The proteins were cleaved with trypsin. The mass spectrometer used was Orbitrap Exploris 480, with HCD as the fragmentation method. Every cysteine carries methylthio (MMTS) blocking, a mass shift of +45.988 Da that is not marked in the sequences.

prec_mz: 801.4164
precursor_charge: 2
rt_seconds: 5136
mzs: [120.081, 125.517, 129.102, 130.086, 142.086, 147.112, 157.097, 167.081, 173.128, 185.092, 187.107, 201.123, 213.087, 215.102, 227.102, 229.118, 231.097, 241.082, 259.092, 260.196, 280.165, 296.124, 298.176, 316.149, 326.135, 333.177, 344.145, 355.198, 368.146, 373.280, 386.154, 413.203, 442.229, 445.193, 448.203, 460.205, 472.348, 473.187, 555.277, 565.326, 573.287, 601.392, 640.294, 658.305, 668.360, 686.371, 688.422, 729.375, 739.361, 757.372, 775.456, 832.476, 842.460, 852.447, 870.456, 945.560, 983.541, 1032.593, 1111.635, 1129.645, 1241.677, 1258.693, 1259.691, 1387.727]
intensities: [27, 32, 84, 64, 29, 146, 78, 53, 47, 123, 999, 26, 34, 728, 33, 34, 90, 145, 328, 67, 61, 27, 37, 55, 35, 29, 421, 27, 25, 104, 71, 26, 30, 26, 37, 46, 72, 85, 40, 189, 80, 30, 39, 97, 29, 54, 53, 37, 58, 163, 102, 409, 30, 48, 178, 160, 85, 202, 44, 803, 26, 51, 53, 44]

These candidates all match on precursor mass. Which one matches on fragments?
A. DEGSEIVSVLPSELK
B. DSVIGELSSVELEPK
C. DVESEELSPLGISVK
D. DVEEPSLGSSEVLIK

Best fit: D

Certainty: firm
Identified fragments: {"y1-H2O": 129.10, "y1-NH3": 130.09, "y1": 147.11, "PS-CO internal": 157.10, "PS-H2O internal": 167.08, "SL-CO internal": 173.13, "PS internal": 185.09, "a2": 187.11, "SL internal": 201.12, "b2": 215.10, "EP internal": 227.10, "VE internal": 229.12, "EE-CO internal": 231.10, "EE-H2O internal": 241.08, "EE internal": 259.09, "y2": 260.20, "PSL-H2O internal": 280.17, "PSL internal": 298.18, "a3": 316.15, "b3-H2O": 326.14, "b3": 344.15, "PSLG internal": 355.20, "y3": 373.28, "PSLGS internal": 442.23, "a4": 445.19, "y4": 472.35, "b4": 473.19, "y11^2": 565.33, "y5": 601.39, "y6": 688.42, "y7": 775.46, "y8": 832.48, "y9": 945.56, "y10": 1032.59, "y11-H2O": 1111.64, "y11": 1129.65, "y12": 1258.69, "y12 13C": 1259.69, "y13": 1387.73}